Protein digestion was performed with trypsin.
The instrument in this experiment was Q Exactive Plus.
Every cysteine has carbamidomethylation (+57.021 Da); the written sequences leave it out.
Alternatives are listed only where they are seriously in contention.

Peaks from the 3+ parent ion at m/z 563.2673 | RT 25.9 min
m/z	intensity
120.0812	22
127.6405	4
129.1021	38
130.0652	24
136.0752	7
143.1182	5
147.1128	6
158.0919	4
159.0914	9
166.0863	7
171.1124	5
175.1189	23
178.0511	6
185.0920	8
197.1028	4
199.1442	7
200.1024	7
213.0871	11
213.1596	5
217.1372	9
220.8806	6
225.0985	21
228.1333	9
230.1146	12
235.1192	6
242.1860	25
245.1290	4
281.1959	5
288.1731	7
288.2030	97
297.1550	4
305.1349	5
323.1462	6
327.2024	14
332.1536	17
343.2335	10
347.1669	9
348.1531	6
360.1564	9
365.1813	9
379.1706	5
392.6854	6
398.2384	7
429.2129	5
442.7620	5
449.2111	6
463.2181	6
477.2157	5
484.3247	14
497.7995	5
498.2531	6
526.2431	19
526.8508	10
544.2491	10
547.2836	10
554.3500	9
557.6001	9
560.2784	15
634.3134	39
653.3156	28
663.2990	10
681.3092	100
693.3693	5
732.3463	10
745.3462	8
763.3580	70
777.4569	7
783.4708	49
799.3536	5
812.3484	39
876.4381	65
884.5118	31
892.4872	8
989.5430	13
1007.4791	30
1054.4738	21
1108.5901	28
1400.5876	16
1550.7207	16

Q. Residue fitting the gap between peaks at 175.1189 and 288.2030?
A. Gap of 113.0841 observed, consistent with residue mass 113.0841 for leucine or isoleucine (L/I).

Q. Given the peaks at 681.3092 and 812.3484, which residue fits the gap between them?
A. The gap equals 131.0392 and corresponds to methionine (M), which has a residue mass of 131.0405.

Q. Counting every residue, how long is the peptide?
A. A total of 15 residues.

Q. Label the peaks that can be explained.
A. 120.0812: imm F | 158.0919: y(1)-NH3 | 175.1189: y(1) | 197.1028: a(2) | 217.1372: internal ML-CO | 225.0985: b(2) | 245.1290: internal ML | 288.2030: y(2) | 332.1536: b(6)-H2O 2+ | 463.2181: b(8) 2+ | 526.2431: b(5)-H2O | 544.2491: b(5) | 547.2836: y(5) | 634.3134: y(6) | 653.3156: a(6) | 663.2990: b(6)-H2O | 681.3092: b(6) | 732.3463: y(13) 2+ | 745.3462: y(7)-H2O | 763.3580: y(7) | 812.3484: b(7) | 876.4381: y(8) | 1007.4791: y(9) | 1054.4738: b(9) | 1400.5876: b(13) | 1550.7207: y(14)

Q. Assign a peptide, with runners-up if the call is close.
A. HSFATHMLESSGDLR (confidence 99%)

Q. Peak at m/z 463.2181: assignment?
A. Assignment for m/z 463.2181: b(8) 2+, i.e. the first 8 residues (HSFATHML), charge 2+.

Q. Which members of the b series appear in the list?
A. b2, b5, b6, b7, b8, b9 and b13.

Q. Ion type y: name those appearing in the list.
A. y1, y2, y5, y6, y7, y8, y9, y13 and y14.

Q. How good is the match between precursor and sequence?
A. The calculated m/z equals 563.2667; accordingly, the error equals +1.0 ppm.